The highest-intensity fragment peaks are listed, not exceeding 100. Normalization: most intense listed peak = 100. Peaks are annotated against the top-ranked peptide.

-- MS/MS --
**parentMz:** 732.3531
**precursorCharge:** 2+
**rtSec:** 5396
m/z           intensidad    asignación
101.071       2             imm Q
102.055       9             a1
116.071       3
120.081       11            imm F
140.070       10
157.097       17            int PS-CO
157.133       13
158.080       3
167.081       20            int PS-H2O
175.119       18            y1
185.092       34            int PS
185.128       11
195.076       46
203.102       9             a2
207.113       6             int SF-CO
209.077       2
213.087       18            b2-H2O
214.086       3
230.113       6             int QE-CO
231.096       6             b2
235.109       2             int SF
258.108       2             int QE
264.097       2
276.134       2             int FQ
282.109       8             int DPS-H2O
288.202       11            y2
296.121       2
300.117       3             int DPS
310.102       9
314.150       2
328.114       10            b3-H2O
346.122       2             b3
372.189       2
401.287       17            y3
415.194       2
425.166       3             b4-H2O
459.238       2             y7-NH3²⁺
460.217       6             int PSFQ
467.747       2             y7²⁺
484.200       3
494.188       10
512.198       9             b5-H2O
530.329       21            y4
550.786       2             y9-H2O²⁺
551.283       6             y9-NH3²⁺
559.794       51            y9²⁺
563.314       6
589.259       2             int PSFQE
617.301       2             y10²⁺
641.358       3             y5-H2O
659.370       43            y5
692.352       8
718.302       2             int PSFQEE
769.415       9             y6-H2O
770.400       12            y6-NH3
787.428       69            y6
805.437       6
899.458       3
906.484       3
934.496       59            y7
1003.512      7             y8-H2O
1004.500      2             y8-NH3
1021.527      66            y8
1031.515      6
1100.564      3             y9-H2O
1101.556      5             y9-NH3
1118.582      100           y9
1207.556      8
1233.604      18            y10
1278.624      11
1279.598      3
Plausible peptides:
* ETDPSFQEELLR (prob. 99%)
Modified residues: none | Precursor mass error: -1.6 ppm | Explained intensity: 80% | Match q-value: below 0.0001 | Protein: ENTH domain-containing protein (CHLRE_09g393136v5, A0A2K3DEC1) | Residues: 109-120 | Protein's organism: Chlamydomonas reinhardtii | Precursor neutral mass: 1462.692 Da
Probably mixed in: AIAGEDTLESLTSR, 2+, precursor 731.88. Ions: b2 185.128, y5 563.314, y6 692.352, y7 805.437, y8 906.484

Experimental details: Source species: Chlamydomonas reinhardtii. The sample: material: soluble secretome of mating gametes; extract: SDS-PAGE gel slice, tryptic digest. The proteins had been digested by trypsin. The measurements were made on Orbitrap Fusion.